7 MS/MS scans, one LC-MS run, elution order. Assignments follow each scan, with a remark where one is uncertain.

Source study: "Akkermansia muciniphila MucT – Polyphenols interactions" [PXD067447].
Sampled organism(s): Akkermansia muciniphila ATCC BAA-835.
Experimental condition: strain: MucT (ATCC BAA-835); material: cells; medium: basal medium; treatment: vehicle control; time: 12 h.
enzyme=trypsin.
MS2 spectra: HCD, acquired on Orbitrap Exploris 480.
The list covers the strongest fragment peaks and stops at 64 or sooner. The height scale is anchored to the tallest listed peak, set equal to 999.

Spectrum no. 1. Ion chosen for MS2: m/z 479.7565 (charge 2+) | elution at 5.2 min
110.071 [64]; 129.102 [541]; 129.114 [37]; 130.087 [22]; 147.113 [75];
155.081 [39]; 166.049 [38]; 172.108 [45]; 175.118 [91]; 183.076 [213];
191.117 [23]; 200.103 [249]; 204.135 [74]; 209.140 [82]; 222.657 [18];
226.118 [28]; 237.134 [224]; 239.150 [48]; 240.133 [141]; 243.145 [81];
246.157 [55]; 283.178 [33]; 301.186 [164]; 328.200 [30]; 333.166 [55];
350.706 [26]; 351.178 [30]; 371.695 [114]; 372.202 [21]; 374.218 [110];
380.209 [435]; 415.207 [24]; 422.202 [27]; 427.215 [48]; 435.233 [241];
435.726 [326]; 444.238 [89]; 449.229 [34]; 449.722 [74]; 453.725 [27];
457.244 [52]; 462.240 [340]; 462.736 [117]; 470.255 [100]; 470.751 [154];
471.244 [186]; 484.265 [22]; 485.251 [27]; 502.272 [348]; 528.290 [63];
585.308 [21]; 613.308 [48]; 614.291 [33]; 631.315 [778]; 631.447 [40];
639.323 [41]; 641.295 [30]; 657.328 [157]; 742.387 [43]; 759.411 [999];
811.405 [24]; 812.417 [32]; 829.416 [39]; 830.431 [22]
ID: AQKEQQAR (0.99)
Mass error: -0.8 ppm | Intensity explained: 61% | Bond coverage: 7 of 7
Explained peaks:
110.071 [64] ?; 129.102 [541] ?; 129.114 [37] imm R; 130.087 [22] ?; 147.113 [75] ?;
155.081 [39] ?; 166.049 [38] ?; 172.108 [45] a2; 175.118 [91] y1; 183.076 [213] b2-17;
191.117 [23] ?; 200.103 [249] b2; 204.135 [74] ?; 209.140 [82] ?; 222.657 [18] ?;
226.118 [28] ?; 237.134 [224] ?; 239.150 [48] ?; 240.133 [141] ?; 243.145 [81] ?;
246.157 [55] y2; 283.178 [33] ?; 301.186 [164] ?; 328.200 [30] b3; 333.166 [55] ?;
350.706 [26] ?; 351.178 [30] ?; 371.695 [114] y6-17(2+); 372.202 [21] ?; 374.218 [110] y3;
380.209 [435] y6(2+); 415.207 [24] ?; 422.202 [27] ?; 427.215 [48] ?; 435.233 [241] y7-18(2+);
435.726 [326] y7-17(2+); 444.238 [89] y7(2+); 449.229 [34] ?; 449.722 [74] ?; 453.725 [27] ?;
457.244 [52] b4; 462.240 [340] ?; 462.736 [117] ?; 470.255 [100] ?; 470.751 [154] prec-18(2+);
471.244 [186] prec-17(2+); 484.265 [22] y4-18; 485.251 [27] y4-17; 502.272 [348] y4; 528.290 [63] ?;
585.308 [21] b5; 613.308 [48] y5-18; 614.291 [33] y5-17; 631.315 [778] y5; 631.447 [40] ?;
639.323 [41] ?; 641.295 [30] ?; 657.328 [157] ?; 742.387 [43] y6-17; 759.411 [999] y6;
811.405 [24] ?; 812.417 [32] ?; 829.416 [39] ?; 830.431 [22] ?

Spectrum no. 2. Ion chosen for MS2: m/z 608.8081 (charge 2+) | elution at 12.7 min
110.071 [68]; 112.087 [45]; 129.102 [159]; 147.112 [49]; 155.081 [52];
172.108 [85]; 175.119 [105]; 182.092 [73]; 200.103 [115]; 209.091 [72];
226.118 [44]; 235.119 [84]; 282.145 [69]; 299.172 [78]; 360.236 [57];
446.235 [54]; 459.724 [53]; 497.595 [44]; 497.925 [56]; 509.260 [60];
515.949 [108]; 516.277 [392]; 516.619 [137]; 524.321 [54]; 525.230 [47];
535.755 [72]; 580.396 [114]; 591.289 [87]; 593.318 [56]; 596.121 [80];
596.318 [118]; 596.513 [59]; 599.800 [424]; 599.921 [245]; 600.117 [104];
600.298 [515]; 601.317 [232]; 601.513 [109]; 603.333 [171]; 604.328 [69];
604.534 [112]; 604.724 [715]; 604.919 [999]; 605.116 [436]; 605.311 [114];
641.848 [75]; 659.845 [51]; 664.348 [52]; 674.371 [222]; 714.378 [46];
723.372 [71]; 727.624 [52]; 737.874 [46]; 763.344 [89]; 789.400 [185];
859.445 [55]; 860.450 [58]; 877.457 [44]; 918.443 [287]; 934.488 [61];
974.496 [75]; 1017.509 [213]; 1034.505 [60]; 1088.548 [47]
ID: QAVEDAGWGRK (0.99)
Mass error: +1.7 ppm | Intensity explained: 34% | Bond coverage: 8 of 10
Explained peaks:
110.071 [68] ?; 112.087 [45] imm R-17; 129.102 [159] y1-18; 147.112 [49] y1; 155.081 [52] ?;
172.108 [85] a2; 175.119 [105] ?; 182.092 [73] b2-18; 200.103 [115] b2; 209.091 [72] ?;
226.118 [44] ?; 235.119 [84] ?; 282.145 [69] b3-17; 299.172 [78] b3; 360.236 [57] y3;
446.235 [54] ?; 459.724 [53] y8(2+); 497.595 [44] ?; 497.925 [56] ?; 509.260 [60] y9(2+);
515.949 [108] ?; 516.277 [392] ?; 516.619 [137] ?; 524.321 [54] ?; 525.230 [47] b5-18;
535.755 [72] b10(2+); 580.396 [114] ?; 591.289 [87] ?; 593.318 [56] ?; 596.121 [80] ?;
596.318 [118] ?; 596.513 [59] ?; 599.800 [424] prec-18(2+); 599.921 [245] ?; 600.117 [104] ?;
600.298 [515] prec-17(2+); 601.317 [232] ?; 601.513 [109] ?; 603.333 [171] y5; 604.328 [69] ?;
604.534 [112] ?; 604.724 [715] ?; 604.919 [999] ?; 605.116 [436] ?; 605.311 [114] ?;
641.848 [75] ?; 659.845 [51] ?; 664.348 [52] ?; 674.371 [222] y6; 714.378 [46] ?;
723.372 [71] ?; 727.624 [52] ?; 737.874 [46] ?; 763.344 [89] ?; 789.400 [185] y7;
859.445 [55] ?; 860.450 [58] ?; 877.457 [44] ?; 918.443 [287] y8; 934.488 [61] ?;
974.496 [75] ?; 1017.509 [213] y9; 1034.505 [60] ?; 1088.548 [47] y10

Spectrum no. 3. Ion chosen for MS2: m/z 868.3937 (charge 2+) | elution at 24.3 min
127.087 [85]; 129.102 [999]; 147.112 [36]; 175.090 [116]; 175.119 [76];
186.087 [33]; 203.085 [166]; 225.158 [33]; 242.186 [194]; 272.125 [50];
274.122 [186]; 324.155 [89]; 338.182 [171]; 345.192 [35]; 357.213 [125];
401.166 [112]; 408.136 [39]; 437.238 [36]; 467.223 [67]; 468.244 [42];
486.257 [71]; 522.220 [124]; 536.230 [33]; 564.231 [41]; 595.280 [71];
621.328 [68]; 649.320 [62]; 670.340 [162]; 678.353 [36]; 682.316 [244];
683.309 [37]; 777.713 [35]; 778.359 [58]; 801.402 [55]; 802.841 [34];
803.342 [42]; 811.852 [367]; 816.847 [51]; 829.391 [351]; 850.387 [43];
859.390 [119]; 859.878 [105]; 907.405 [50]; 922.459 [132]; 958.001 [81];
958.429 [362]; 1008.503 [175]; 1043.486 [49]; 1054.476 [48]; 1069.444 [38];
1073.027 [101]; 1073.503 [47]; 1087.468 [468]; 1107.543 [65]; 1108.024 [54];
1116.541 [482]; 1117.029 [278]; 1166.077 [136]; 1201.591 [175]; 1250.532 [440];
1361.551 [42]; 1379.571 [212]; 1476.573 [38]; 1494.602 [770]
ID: LKDEYEEFSQEYR (0.99)
Mass error: -0.5 ppm | Intensity explained: 51% | Bond coverage: 12 of 12
Explained peaks:
127.087 [85] ?; 129.102 [999] ?; 147.112 [36] ?; 175.090 [116] ?; 175.119 [76] y1;
186.087 [33] ?; 203.085 [166] ?; 225.158 [33] b2-17; 242.186 [194] b2; 272.125 [50] ?;
274.122 [186] ?; 324.155 [89] ?; 338.182 [171] y2; 345.192 [35] ?; 357.213 [125] b3;
401.166 [112] ?; 408.136 [39] ?; 437.238 [36] ?; 467.223 [67] y3; 468.244 [42] b4-18;
486.257 [71] b4; 522.220 [124] ?; 536.230 [33] ?; 564.231 [41] ?; 595.280 [71] y4;
621.328 [68] a5; 649.320 [62] b5; 670.340 [162] ?; 678.353 [36] ?; 682.316 [244] y5;
683.309 [37] ?; 777.713 [35] ?; 778.359 [58] b6; 801.402 [55] ?; 802.841 [34] y12-18(2+);
803.342 [42] y12-17(2+); 811.852 [367] y12(2+); 816.847 [51] ?; 829.391 [351] y6; 850.387 [43] ?;
859.390 [119] prec-18(2+); 859.878 [105] prec-17(2+); 907.405 [50] b7; 922.459 [132] ?; 958.001 [81] ?;
958.429 [362] y7; 1008.503 [175] ?; 1043.486 [49] ?; 1054.476 [48] b8; 1069.444 [38] ?;
1073.027 [101] ?; 1073.503 [47] ?; 1087.468 [468] y8; 1107.543 [65] ?; 1108.024 [54] ?;
1116.541 [482] ?; 1117.029 [278] ?; 1166.077 [136] ?; 1201.591 [175] ?; 1250.532 [440] y9;
1361.551 [42] ?; 1379.571 [212] y10; 1476.573 [38] ?; 1494.602 [770] y11

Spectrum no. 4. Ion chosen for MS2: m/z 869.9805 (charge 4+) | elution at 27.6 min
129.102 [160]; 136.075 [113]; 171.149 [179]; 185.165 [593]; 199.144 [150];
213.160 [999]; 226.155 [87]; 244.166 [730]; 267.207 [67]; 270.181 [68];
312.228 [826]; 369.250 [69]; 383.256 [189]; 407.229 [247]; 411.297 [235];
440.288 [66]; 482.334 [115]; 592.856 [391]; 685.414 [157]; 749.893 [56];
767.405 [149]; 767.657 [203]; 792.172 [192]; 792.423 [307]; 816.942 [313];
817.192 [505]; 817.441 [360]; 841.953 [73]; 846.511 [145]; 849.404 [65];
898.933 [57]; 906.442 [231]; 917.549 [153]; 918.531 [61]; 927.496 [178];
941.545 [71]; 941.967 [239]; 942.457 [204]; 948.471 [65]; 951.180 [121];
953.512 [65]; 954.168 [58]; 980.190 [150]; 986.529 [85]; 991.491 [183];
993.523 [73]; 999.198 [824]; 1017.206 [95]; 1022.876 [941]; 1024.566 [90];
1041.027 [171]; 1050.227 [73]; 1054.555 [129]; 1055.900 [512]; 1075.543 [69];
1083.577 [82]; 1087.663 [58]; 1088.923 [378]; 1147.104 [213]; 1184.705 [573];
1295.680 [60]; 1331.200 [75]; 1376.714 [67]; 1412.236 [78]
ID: LVVVAGSAGNGKEERPTPMVDGKPGLAGGIVIYPK (0.90)
Mass error: +1.9 ppm | Intensity explained: 79% | Bond coverage: 16 of 34
Explained peaks:
129.102 [160] y1-18; 136.075 [113] imm Y; 171.149 [179] VV-28 internal; 185.165 [593] a2; 199.144 [150] VV internal;
213.160 [999] b2; 226.155 [87] y2-18; 244.166 [730] y2; 267.207 [67] ?; 270.181 [68] VVA internal;
312.228 [826] b3; 369.250 [69] VVVA internal; 383.256 [189] ?; 407.229 [247] y3; 411.297 [235] b4;
440.288 [66] ?; 482.334 [115] b5; 592.856 [391] y12(2+); 685.414 [157] y14(2+); 749.893 [56] ?;
767.405 [149] ?; 767.657 [203] ?; 792.172 [192] y32(4+); 792.423 [307] y32(4+) M+1; 816.942 [313] y33(4+);
817.192 [505] y33(4+) M+1; 817.441 [360] y33(4+) M+2; 841.953 [73] ?; 846.511 [145] y8; 849.404 [65] ?;
898.933 [57] ?; 906.442 [231] ?; 917.549 [153] y9; 918.531 [61] ?; 927.496 [178] y27(3+);
941.545 [71] ?; 941.967 [239] ?; 942.457 [204] ?; 948.471 [65] ?; 951.180 [121] y28(3+);
953.512 [65] b30(3+); 954.168 [58] ?; 980.190 [150] y29(3+); 986.529 [85] b31(3+); 991.491 [183] ?;
993.523 [73] ?; 999.198 [824] y30(3+); 1017.206 [95] ?; 1022.876 [941] y31(3+); 1024.566 [90] ?;
1041.027 [171] ?; 1050.227 [73] ?; 1054.555 [129] b21(2+); 1055.900 [512] y32(3+); 1075.543 [69] ?;
1083.577 [82] ?; 1087.663 [58] y11; 1088.923 [378] y33(3+); 1147.104 [213] b23(2+); 1184.705 [573] y12;
1295.680 [60] ?; 1331.200 [75] ?; 1376.714 [67] ?; 1412.236 [78] ?

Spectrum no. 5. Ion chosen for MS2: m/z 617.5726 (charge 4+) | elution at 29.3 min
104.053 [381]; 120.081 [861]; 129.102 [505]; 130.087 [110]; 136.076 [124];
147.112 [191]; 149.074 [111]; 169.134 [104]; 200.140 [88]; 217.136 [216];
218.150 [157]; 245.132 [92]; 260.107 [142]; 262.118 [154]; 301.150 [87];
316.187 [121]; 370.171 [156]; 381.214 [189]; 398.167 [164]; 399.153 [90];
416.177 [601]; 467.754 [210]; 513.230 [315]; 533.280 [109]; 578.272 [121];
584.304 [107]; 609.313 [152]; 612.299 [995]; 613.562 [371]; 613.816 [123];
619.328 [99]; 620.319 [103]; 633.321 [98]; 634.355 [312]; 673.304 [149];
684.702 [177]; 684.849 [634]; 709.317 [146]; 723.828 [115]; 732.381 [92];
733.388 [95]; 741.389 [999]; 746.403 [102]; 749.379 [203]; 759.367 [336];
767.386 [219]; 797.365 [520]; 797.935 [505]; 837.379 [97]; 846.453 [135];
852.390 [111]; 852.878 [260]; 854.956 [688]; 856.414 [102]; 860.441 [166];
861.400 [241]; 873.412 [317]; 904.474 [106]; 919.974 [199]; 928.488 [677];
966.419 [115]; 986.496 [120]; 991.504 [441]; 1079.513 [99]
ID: KGDDPVFNLIYRDGKDGPVYAK (0.99)
Mass error: +2.8 ppm | Intensity explained: 66% | Bond coverage: 14 of 21
Explained peaks:
104.053 [381] ?; 120.081 [861] imm F; 129.102 [505] y1-18; 130.087 [110] y1-17; 136.076 [124] imm Y;
147.112 [191] y1; 149.074 [111] ?; 169.134 [104] ?; 200.140 [88] y2-18; 217.136 [216] ?;
218.150 [157] y2; 245.132 [92] ?; 260.107 [142] ?; 262.118 [154] FN internal; 301.150 [87] b3;
316.187 [121] ?; 370.171 [156] ?; 381.214 [189] y3; 398.167 [164] b4-18; 399.153 [90] b4-17;
416.177 [601] b4; 467.754 [210] y9(2+); 513.230 [315] b5; 533.280 [109] ?; 578.272 [121] ?;
584.304 [107] a6; 609.313 [152] ?; 612.299 [995] b6; 613.562 [371] ?; 613.816 [123] ?;
619.328 [99] y16(3+); 620.319 [103] ?; 633.321 [98] ?; 634.355 [312] y6; 673.304 [149] ?;
684.702 [177] y18(3+); 684.849 [634] y12(2+); 709.317 [146] ?; 723.828 [115] ?; 732.381 [92] y13-18(2+);
733.388 [95] ?; 741.389 [999] y13(2+); 746.403 [102] ?; 749.379 [203] y7; 759.367 [336] b7;
767.386 [219] b13(2+); 797.365 [520] ?; 797.935 [505] y14(2+); 837.379 [97] ?; 846.453 [135] ?;
852.390 [111] ?; 852.878 [260] ?; 854.956 [688] y15(2+); 856.414 [102] ?; 860.441 [166] ?;
861.400 [241] ?; 873.412 [317] b8; 904.474 [106] ?; 919.974 [199] y16-17(2+); 928.488 [677] y16(2+);
966.419 [115] ?; 986.496 [120] b9; 991.504 [441] ?; 1079.513 [99] ?

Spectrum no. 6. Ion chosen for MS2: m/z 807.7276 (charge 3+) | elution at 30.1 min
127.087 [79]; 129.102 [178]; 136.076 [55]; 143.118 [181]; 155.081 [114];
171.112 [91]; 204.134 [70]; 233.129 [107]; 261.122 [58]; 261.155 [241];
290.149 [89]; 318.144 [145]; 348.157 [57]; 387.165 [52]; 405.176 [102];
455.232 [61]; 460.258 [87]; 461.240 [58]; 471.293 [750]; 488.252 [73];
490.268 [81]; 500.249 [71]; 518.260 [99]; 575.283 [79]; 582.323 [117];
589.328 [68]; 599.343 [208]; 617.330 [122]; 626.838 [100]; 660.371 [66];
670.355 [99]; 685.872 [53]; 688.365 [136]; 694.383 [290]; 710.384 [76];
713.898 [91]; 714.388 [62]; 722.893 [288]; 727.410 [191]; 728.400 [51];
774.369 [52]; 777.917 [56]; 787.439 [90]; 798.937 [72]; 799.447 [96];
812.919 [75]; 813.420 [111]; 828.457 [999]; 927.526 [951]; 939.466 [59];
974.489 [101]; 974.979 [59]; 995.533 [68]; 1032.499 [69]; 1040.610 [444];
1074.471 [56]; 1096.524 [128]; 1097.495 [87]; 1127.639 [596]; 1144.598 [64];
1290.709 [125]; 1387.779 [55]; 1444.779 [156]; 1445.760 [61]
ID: TKEDAHDYRYFPCPDLVPVR (0.60); something unlisted (0.40)
Explained peaks:
127.087 [79] ?; 129.102 [178] ?; 136.076 [55] imm Y; 143.118 [181] ?; 155.081 [114] ?;
171.112 [91] ?; 204.134 [70] ?; 233.129 [107] ?; 261.122 [58] ?; 261.155 [241] ?;
290.149 [89] ?; 318.144 [145] ?; 348.157 [57] ?; 387.165 [52] ?; 405.176 [102] ?;
455.232 [61] ?; 460.258 [87] ?; 461.240 [58] ?; 471.293 [750] ?; 488.252 [73] ?;
490.268 [81] ?; 500.249 [71] ?; 518.260 [99] ?; 575.283 [79] ?; 582.323 [117] ?;
589.328 [68] ?; 599.343 [208] ?; 617.330 [122] ?; 626.838 [100] ?; 660.371 [66] ?;
670.355 [99] ?; 685.872 [53] ?; 688.365 [136] ?; 694.383 [290] ?; 710.384 [76] ?;
713.898 [91] ?; 714.388 [62] ?; 722.893 [288] ?; 727.410 [191] ?; 728.400 [51] ?;
774.369 [52] ?; 777.917 [56] ?; 787.439 [90] ?; 798.937 [72] ?; 799.447 [96] ?;
812.919 [75] y13(2+); 813.420 [111] y13(2+) M+1; 828.457 [999] ?; 927.526 [951] ?; 939.466 [59] ?;
974.489 [101] y16(2+); 974.979 [59] ?; 995.533 [68] y9; 1032.499 [69] ?; 1040.610 [444] ?;
1074.471 [56] ?; 1096.524 [128] y18(2+); 1097.495 [87] ?; 1127.639 [596] ?; 1144.598 [64] ?;
1290.709 [125] ?; 1387.779 [55] ?; 1444.779 [156] ?; 1445.760 [61] ?
Probably co-isolated: AVGPYSLVTQQPLGGK (2+), giving 171.112 b2; 204.134 y2; 261.155 y3; 471.293 y5; 488.252 b5; 575.283 b6; 688.365 b7; 727.410 y7; 787.439 b8; 828.457 y8; 927.526 y9; 1040.610 y10; 1127.639 y11; 1144.598 b11; 1290.709 y12; 1444.779 y14

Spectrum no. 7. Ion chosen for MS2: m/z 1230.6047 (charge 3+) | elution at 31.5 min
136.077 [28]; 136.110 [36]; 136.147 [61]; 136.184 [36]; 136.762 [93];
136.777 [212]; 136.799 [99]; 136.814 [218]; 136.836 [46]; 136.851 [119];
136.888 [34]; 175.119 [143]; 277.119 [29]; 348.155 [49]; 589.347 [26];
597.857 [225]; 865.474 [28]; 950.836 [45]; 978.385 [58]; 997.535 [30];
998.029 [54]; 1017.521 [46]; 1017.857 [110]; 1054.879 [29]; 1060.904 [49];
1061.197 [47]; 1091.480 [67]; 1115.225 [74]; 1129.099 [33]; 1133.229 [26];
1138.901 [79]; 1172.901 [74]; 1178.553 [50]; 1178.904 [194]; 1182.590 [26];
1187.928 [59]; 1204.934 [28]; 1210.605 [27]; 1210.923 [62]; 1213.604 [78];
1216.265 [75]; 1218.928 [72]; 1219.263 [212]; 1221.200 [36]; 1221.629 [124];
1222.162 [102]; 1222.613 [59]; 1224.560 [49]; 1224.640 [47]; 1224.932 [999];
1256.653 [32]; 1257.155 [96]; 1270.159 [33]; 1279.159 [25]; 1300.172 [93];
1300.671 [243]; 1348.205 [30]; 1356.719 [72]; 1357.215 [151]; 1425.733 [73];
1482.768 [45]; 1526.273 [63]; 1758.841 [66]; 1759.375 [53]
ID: EFAYESNHLSAGQYVTYTFSAEPSAIRPIRER (0.90)
Mass error: +0.3 ppm | Intensity explained: 42% | Bond coverage: 9 of 31
Explained peaks:
136.077 [28] imm Y; 136.110 [36] ?; 136.147 [61] ?; 136.184 [36] ?; 136.762 [93] ?;
136.777 [212] ?; 136.799 [99] ?; 136.814 [218] ?; 136.836 [46] ?; 136.851 [119] ?;
136.888 [34] ?; 175.119 [143] y1; 277.119 [29] b2; 348.155 [49] b3; 589.347 [26] y10-17(2+);
597.857 [225] y10(2+); 865.474 [28] y15(2+); 950.836 [45] ?; 978.385 [58] b8; 997.535 [30] y17(2+);
998.029 [54] y17(2+) M+1; 1017.521 [46] ?; 1017.857 [110] ?; 1054.879 [29] ?; 1060.904 [49] ?;
1061.197 [47] ?; 1091.480 [67] b9; 1115.225 [74] ?; 1129.099 [33] ?; 1133.229 [26] ?;
1138.901 [79] ?; 1172.901 [74] ?; 1178.553 [50] ?; 1178.904 [194] ?; 1182.590 [26] ?;
1187.928 [59] ?; 1204.934 [28] ?; 1210.605 [27] ?; 1210.923 [62] ?; 1213.604 [78] ?;
1216.265 [75] ?; 1218.928 [72] ?; 1219.263 [212] ?; 1221.200 [36] ?; 1221.629 [124] ?;
1222.162 [102] ?; 1222.613 [59] ?; 1224.560 [49] ?; 1224.640 [47] ?; 1224.932 [999] prec-17(3+);
1256.653 [32] y22(2+); 1257.155 [96] ?; 1270.159 [33] ?; 1279.159 [25] ?; 1300.172 [93] y23(2+);
1300.671 [243] y23(2+) M+1; 1348.205 [30] y24-17(2+); 1356.719 [72] y24(2+); 1357.215 [151] y24(2+) M+1; 1425.733 [73] ?;
1482.768 [45] ?; 1526.273 [63] ?; 1758.841 [66] ?; 1759.375 [53] ?